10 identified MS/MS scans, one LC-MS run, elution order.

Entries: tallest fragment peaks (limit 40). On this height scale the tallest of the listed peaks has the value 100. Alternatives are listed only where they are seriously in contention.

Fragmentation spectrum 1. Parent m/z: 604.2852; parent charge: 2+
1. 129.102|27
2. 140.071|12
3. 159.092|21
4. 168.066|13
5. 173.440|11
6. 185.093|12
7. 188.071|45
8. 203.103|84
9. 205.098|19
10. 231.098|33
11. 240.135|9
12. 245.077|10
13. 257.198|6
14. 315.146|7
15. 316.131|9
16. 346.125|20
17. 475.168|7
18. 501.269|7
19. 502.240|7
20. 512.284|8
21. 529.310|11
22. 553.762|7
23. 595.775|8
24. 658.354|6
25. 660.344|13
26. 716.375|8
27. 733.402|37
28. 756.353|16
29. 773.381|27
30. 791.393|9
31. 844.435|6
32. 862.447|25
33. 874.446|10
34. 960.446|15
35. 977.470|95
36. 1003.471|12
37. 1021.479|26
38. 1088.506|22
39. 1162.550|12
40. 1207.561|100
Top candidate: TEDEKKSGQW [0.99]
Mods: none
Precursor mass error: +3.4 ppm
Observed mass: 1206.556 Da
Order not shown by the fragments: K5-Q9
Annotation: y1 (205.098) | y6 (733.402) | y7 (862.447) | y8 (977.470) | y9++ (553.762) | b2 (231.098) | b3 (346.125) | b4 (475.168) | b9 (1003.471) | b9++ (502.240) | y2-H2O (315.146) | y2-NH3 (316.131) | y6-NH3 (716.375) | y7-H2O (844.435) | y8-NH3 (960.446) | y9-H2O (1088.506) | a2 (203.103) | parent-NH3++ (595.775) | parent (1207.561) | int ED (245.077) | int KK (257.198) | int DEKK (501.269) | imm W (159.092)

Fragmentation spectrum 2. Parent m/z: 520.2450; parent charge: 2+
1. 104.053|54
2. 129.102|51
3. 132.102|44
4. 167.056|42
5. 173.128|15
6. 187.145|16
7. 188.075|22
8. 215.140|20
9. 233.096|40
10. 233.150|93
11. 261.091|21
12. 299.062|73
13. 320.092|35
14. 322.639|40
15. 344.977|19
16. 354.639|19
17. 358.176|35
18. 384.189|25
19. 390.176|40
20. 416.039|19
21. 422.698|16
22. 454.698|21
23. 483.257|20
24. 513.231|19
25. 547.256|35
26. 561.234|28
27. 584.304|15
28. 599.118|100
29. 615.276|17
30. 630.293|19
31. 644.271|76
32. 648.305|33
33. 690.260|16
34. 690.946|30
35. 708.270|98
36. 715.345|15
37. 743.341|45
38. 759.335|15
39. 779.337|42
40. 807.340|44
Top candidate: MEKGDM[+15.9949]VTL [0.99]
Mods: oxidation on M6
Precursor mass error: +2.8 ppm
Observed mass: 1038.475 Da
Order not shown by the fragments: M1-E2, K3-D5
Annotation: y1 (132.102) | y2 (233.150) | b2 (261.091) | b5 (561.234) | b6 (708.270) | b6++ (354.639) | b7 (807.340) | b8++ (454.698) | y2-H2O (215.140) | b6-CH4SO (644.271) | b6-H2O (690.260) | b7-CH4SO (743.341) | a2 (233.096) | int GDM[+15.9949] (320.092) | imm M (104.053)

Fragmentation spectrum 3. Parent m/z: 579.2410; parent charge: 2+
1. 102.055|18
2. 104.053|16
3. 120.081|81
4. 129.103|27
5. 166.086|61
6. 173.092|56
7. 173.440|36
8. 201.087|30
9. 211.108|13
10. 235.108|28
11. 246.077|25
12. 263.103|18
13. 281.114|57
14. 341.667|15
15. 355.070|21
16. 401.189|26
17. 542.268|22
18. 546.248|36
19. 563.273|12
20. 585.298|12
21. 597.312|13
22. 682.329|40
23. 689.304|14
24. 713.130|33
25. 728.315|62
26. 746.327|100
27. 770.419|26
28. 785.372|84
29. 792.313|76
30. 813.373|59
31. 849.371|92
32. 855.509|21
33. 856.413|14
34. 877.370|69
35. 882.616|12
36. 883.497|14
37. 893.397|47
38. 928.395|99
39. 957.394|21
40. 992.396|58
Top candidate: AEARNM[+15.9949]GMDF [0.99]
Mods: oxidation on M6
Precursor mass error: +2.9 ppm
Observed mass: 1156.467 Da
Order not shown by the fragments: A1-E2, A3-N5
Annotation: y1 (166.086) | y2 (281.114) | y8 (957.394) | b2 (201.087) | b5 (542.268) | b6 (689.304) | b7 (746.327) | b8 (877.370) | b9 (992.396) | y2-H2O (263.103) | y8-CH4SO (893.397) | b7-CH4SO (682.329) | b7-H2O (728.315) | b8-CH4SO (813.373) | b9-CH4SO (928.395) | a2 (173.092) | a8 (849.371) | imm E (102.055) | imm M (104.053) | imm F (120.081)

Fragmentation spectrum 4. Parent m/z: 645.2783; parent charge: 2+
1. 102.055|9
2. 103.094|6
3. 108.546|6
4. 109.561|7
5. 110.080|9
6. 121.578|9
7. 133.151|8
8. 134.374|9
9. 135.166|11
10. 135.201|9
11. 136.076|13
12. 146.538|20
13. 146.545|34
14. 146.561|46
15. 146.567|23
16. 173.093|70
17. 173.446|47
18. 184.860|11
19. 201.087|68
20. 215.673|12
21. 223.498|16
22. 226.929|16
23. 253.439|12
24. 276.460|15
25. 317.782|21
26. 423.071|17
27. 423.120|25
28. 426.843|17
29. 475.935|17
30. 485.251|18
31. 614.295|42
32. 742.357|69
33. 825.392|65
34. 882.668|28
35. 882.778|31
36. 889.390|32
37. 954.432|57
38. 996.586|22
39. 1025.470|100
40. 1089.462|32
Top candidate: AEAEM[+15.9949]QERYF [0.99]
Mods: oxidation on M5
Precursor mass error: +2.0 ppm
Observed mass: 1288.542 Da
Order not shown by the fragments: A1-E2, A3-E4, R8-F10
Annotation: y3 (485.251) | y4 (614.295) | y5 (742.357) | y6 (889.390) | y8 (1089.462) | b2 (201.087) | y6-CH4SO (825.392) | y7-CH4SO (954.432) | y8-CH4SO (1025.470) | a2 (173.093) | imm E (102.055) | imm Y (136.076)

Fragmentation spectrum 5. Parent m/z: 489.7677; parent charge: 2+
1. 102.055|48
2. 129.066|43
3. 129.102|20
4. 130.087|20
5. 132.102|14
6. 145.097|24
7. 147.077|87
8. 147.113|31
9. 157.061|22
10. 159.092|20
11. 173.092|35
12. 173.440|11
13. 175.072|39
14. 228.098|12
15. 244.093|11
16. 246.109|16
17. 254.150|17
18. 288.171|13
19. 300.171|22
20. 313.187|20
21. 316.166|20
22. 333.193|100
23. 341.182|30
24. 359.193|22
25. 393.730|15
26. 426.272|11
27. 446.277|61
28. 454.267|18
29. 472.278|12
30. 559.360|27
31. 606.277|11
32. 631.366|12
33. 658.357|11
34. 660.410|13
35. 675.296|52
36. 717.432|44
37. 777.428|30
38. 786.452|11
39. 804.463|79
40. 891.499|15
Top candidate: SSSGTILWK [0.99]
Mods: none
Precursor mass error: +2.7 ppm
Observed mass: 977.521 Da
Order not shown by the fragments: none
Annotation: y1 (147.113) | y2 (333.193) | y3 (446.277) | y4 (559.360) | y5 (660.410) | y6 (717.432) | y7 (804.463) | y8 (891.499) | b2 (175.072) | y1-H2O (129.102) | y1-NH3 (130.087) | y2-NH3 (316.166) | y7-H2O (786.452) | y7-H2O++ (393.730) | b2-H2O (157.061) | b3-H2O (244.093) | a2 (147.077) | int SGT-H2O (228.098) | int SGT (246.109) | int LW (300.171) | int SGTI (359.193) | imm W (159.092)

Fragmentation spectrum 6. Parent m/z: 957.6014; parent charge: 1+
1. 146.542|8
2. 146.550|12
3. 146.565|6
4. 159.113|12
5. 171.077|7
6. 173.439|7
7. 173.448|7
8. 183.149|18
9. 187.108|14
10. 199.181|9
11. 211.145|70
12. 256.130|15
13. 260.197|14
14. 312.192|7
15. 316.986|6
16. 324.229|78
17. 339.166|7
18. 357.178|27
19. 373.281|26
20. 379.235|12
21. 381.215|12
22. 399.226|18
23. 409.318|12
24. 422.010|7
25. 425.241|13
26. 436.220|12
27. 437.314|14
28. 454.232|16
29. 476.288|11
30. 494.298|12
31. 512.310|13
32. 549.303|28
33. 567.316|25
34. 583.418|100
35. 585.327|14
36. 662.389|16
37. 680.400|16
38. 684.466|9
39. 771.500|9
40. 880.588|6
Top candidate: SVSTPLIIK [0.99]
Mods: none
Precursor mass error: +3.6 ppm
Observed mass: 956.594 Da
Order not shown by the fragments: S1-V2, P5-L6, I8-K9
Annotation: y2 (260.197) | y3 (373.281) | y5 (583.418) | y6 (684.466) | y7 (771.500) | b2 (187.108) | b6 (585.327) | b4-H2O (357.178) | b5-H2O (454.232) | b6-H2O (567.316) | b7-H2O (680.400) | a2 (159.113) | int TPL (312.192) | int PLI (324.229) | int STPL (399.226) | int PLII (437.314)

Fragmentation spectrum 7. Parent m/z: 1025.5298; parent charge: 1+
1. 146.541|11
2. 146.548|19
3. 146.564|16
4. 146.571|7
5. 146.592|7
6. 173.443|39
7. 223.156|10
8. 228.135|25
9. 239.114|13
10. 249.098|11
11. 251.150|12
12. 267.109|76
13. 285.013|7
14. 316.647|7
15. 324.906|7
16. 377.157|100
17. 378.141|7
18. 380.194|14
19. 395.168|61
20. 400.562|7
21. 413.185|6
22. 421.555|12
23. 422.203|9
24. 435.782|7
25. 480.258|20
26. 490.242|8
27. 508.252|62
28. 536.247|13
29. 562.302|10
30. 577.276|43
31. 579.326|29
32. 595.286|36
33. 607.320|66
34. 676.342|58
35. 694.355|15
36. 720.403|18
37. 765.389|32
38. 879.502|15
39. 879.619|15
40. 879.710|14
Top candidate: HEQLSVAEI [0.99]
Mods: none
Precursor mass error: +3.5 ppm
Observed mass: 1024.523 Da
Order not shown by the fragments: H1-E2, E8-I9
Annotation: b2 (267.109) | b3 (395.168) | b4 (508.252) | b5 (595.286) | b6 (694.355) | b7 (765.389) | b4-H2O (490.242) | b5-H2O (577.276) | b6-H2O (676.342) | a2 (239.114) | a4 (480.258)

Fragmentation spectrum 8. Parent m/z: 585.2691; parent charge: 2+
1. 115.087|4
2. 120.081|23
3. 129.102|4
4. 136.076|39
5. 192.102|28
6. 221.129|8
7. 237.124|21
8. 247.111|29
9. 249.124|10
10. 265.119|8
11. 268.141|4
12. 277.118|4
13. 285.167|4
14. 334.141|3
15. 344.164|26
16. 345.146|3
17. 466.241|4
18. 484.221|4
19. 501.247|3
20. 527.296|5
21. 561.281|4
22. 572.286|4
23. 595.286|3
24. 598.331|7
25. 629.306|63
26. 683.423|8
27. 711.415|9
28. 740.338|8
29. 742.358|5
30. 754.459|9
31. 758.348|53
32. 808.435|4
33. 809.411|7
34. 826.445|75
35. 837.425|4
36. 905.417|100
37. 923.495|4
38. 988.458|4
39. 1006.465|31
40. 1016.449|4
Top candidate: YTFEGARYY [0.99]
Mods: none
Precursor mass error: +4.0 ppm
Observed mass: 1168.524 Da
Order not shown by the fragments: none
Annotation: y2 (345.146) | y3 (501.247) | y4 (572.286) | y5 (629.306) | y6 (758.348) | y7 (905.417) | y8 (1006.465) | b2 (265.119) | b8 (988.458) | y3-NH3 (484.221) | y6-H2O (740.338) | b2-H2O (247.111) | a2 (237.124) | int TF-CO (221.129) | int TF (249.124) | int FE (277.118) | int FEG (334.141) | imm F (120.081) | imm Y (136.076)
Probable second peptide in the scan: RQIEALDPPM/2 at m/z 585.30, with b2 (285.167) | y3 (344.164) | b4 (527.296) | b5 (598.331) | b6 (711.415) | b7 (826.445) | b8 (923.495)

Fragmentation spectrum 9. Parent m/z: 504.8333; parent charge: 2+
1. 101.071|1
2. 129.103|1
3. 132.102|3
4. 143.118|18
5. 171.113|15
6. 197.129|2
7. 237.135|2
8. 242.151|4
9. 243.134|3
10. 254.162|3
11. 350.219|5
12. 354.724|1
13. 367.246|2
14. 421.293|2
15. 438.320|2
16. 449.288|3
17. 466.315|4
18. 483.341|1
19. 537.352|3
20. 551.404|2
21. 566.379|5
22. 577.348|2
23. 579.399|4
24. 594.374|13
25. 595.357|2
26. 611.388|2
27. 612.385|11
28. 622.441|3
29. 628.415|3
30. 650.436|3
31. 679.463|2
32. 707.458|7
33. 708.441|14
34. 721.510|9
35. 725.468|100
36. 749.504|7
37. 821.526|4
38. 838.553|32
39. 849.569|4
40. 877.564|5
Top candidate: AVIPRLVQL [0.95]
Mods: none
Precursor mass error: +2.9 ppm
Observed mass: 1007.652 Da
Order not shown by the fragments: A1-V2
Annotation: y1 (132.102) | y5 (628.415) | y6 (725.468) | y7 (838.553) | b2 (171.113) | b5 (537.352) | b6 (650.436) | b7 (749.504) | b8 (877.564) | y2-H2O (242.151) | y2-NH3 (243.134) | y5-NH3 (611.388) | y6-NH3 (708.441) | y6-NH3++ (354.724) | y7-NH3 (821.526) | a2 (143.118) | a6 (622.441) | a7 (721.510) | a8 (849.569) | int PR (254.162) | int IPR (367.246) | int VIPR (466.315) | int PRLVQ (594.374) | imm Q (101.071)

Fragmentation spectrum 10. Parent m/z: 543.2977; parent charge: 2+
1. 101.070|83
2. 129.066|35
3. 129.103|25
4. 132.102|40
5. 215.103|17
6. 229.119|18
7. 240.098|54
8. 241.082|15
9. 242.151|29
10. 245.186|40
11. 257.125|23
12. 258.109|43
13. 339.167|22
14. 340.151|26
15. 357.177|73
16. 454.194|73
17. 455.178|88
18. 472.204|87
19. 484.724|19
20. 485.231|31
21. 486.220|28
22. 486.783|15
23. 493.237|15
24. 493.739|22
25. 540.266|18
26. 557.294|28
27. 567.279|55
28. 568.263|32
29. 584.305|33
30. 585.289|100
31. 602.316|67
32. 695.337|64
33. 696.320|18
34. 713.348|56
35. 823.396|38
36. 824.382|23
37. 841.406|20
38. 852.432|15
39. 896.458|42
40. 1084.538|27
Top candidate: QEVDLQQLI [0.99]
Mods: none
Precursor mass error: +4.1 ppm
Observed mass: 1084.581 Da
Order not shown by the fragments: Q1-E2
Annotation: y1 (132.102) | y2 (245.186) | b2 (258.109) | b3 (357.177) | b4 (472.204) | b5 (585.289) | b6 (713.348) | b7 (841.406) | b2-H2O (240.098) | b2-NH3 (241.082) | b3-H2O (339.167) | b3-NH3 (340.151) | b4-H2O (454.194) | b4-NH3 (455.178) | b5-H2O (567.279) | b5-NH3 (568.263) | b6-H2O (695.337) | b6-NH3 (696.320) | b7-H2O (823.396) | b7-NH3 (824.382) | a1 (101.070) | a5 (557.294) | int VD (215.103) | int EV (229.119) | int LQ (242.151) | int QQ (257.125)

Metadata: organism=Homo sapiens. Proteolytic digestion was not part of the sample preparation. Recorded on Orbitrap Fusion.